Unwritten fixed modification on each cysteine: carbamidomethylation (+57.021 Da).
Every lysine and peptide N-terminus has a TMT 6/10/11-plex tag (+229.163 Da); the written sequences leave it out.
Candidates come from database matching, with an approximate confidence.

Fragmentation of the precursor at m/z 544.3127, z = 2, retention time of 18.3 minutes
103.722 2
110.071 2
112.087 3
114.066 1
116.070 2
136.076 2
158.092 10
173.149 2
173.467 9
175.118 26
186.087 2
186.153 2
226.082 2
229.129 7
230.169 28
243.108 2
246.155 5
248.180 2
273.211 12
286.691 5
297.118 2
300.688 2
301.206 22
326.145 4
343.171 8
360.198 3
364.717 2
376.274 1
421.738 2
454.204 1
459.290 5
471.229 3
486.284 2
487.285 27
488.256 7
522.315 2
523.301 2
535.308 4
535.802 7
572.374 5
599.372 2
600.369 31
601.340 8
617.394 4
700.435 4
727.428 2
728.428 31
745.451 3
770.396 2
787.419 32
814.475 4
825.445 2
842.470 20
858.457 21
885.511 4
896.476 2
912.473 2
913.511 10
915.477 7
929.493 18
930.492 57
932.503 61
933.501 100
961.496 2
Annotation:
175.118 → y(1) +R
246.155 → y(2) +A
360.198 → y(3) +N
488.256 → y(4) +Q
601.340 → y(5) +L
787.419 → y(6) +W
301.206 → b(1) +A
487.285 → b(2) +W
600.369 → b(3) +L
728.428 → b(4) +Q
842.470 → b(5) +N
913.511 → b(6) +A
158.092 → y(1)-NH3
229.129 → y(2)-NH3
343.171 → y(3)-NH3
471.229 → y(4)-NH3
770.396 → y(6)-NH3
825.445 → b(5)-NH3
896.476 → b(6)-NH3
273.211 → a(1)
459.290 → a(2)
572.374 → a(3)
700.435 → a(4)
814.475 → a(5)
885.511 → a(6)
535.308 → precursor-H2O++
535.802 → precursor-NH3++
186.087 → int. NA
243.108 → int. QN
112.087 → immonium R-NH3
230.169 → whole tag
Best hit: AWLQNAR
Chance of being right: 0.99
Mods: only the fixed ones
Calculated monoisotopic mass: 1086.6137 Da
Precursor mass error: -2.6 ppm
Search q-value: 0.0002
Species: Chaetomium thermophilum
Precursor neutral mass: 1086.611 Da

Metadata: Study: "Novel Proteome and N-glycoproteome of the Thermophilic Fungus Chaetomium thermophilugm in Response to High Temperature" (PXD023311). Source species: Thermochaetoides thermophila. Sample details: strain: CGMCC 3.17990; material: mycelium; medium: CCM medium; time: 3 days growth; temperature: 30, 50 and 55 °C mixed in one TMT set; fraction: 14. Proteolytic enzyme: trypsin. Fragmentation was carried out by HCD, with Q Exactive Plus as the instrument.